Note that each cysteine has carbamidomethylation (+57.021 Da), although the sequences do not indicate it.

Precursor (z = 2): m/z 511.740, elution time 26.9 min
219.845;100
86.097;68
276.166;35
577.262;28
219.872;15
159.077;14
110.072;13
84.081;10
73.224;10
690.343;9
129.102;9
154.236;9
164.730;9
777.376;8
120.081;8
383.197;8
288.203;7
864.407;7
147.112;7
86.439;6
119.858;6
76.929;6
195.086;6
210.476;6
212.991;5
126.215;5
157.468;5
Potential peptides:
1) GTSSLADDTR (confidence 99%)
Modified residues: none; Chemical formula: C39H67N13O19; Calculated mass: 1021.4676 Da; Share of listed intensity explained: 40%; Bonds covered: 5 of 9; Protein: GEO07746p1 (Pfdn1, Q9VMH8); Protein's organism: Drosophila melanogaster; Observed mass: 1021.465 Da; Residues whose order the peaks leave open: G1-T2, A6-D8, T9-R10
Peak annotations:
219.845;100 <none>
86.097;68 <imm(L/I)>
276.166;35 <y2>
577.262;28 <y5>
219.872;15 <none>
159.077;14 <b2>
110.072;13 <none>
84.081;10 <none>
73.224;10 <none>
690.343;9 <y6>
129.102;9 <none>
154.236;9 <none>
164.730;9 <none>
777.376;8 <y7>
120.081;8 <none>
383.197;8 <none>
288.203;7 <none>
864.407;7 <y8>
147.112;7 <none>
86.439;6 <none>
119.858;6 <none>
76.929;6 <none>
195.086;6 <none>
210.476;6 <none>
212.991;5 <none>
126.215;5 <none>
157.468;5 <none>

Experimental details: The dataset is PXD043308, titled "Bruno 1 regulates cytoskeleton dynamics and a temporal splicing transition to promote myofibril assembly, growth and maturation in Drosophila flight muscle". Taxonomy: Drosophila melanogaster. Conditions of this sample: material: flight muscle. Protease for the digest: trypsin. The instrument was Q Exactive HF, and the fragmentation method was HCD.